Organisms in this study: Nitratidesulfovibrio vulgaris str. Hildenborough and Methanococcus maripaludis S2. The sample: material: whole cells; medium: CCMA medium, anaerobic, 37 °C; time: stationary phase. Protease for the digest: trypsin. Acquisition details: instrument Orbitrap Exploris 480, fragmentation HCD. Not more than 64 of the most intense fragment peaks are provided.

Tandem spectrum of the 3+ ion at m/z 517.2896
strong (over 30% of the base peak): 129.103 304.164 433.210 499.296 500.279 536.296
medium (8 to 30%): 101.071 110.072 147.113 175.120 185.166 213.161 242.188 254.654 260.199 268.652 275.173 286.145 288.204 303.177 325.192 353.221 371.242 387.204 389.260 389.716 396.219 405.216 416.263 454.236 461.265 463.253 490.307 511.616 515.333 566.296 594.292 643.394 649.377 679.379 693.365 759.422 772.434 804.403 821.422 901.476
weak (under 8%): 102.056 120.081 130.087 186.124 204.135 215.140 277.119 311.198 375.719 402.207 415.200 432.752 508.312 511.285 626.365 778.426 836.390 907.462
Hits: {"LREHLEEQVLQR": "secure"}
Mods: none | Share of listed intensity explained: 31% | Backbone bonds with an ion: 8 of 11 | Protein's organism: Nitratidesulfovibrio vulgaris | Order not fixed by the main ion series: L1-H4
Annotated peaks: imm. Q 101.071; imm. E 102.056; imm. H 110.072; y1 175.120; b4++ 268.652; y2 303.177; b5++ 325.192; a3 371.242; b6++ 389.716; y3 416.263; b7++ 454.236; precursor-H2O+++ 511.285; precursor-NH3+++ 511.616; y4 515.333; b4 536.296; y5-NH3 626.365; y5 643.394; b5 649.377; y6 772.434; b6 778.426; y7 901.476; b7 907.462
Likely also present: VIQVMTSGAK [z=2] - y1 147.113; b2 213.161; y3 275.173; y5 463.253; y6 594.292; y7 693.365; y8 821.422